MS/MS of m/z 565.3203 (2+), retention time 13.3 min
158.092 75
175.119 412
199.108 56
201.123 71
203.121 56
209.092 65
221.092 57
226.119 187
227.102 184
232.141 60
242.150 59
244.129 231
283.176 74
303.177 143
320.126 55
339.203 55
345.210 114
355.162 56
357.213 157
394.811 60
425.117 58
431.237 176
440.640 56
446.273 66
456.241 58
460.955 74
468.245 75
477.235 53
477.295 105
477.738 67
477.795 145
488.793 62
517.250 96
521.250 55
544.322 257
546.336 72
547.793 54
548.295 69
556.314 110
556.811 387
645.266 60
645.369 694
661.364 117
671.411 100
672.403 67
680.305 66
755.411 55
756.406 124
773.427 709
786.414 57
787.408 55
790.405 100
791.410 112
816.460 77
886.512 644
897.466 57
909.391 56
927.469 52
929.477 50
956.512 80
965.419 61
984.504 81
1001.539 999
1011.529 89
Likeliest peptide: KDIQTLQQR (confident, 99%)
Molecular formula: C47H84N16O16
Error: +0.8 ppm
Matched intensity: 65%
Bond coverage: 8 of 8
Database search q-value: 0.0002
Neutral mass: 1128.626 Da
Interpreted peaks: 175.119 [y1] | 303.177 [y2] | 431.237 [y3] | 544.322 [y4] | 645.369 [y5] | 773.427 [y6] | 886.512 [y7] | 1001.539 [y8] | 244.129 [b2] | 357.213 [b3] | 158.092 [y1-NH3] | 755.411 [y6-H2O] | 756.406 [y6-NH3] | 984.504 [y8-NH3] | 226.119 [b2-H2O] | 227.102 [b2-NH3] | 339.203 [b3-H2O] | 468.245 [b4-NH3] | 556.314 [prec-H2O++] | 556.811 [prec-NH3++] | 242.150 [IQ internal]

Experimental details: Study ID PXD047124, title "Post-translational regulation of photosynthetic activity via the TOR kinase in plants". In terms of species, the sample is from Nicotiana benthamiana. Sample details: material: leaf; treatment: AZD-8055 (TOR inhibitor); dose: 10 µM. Proteolysis was carried out with trypsin. Spectra were acquired by HCD fragmentation; the instrument was Q Exactive.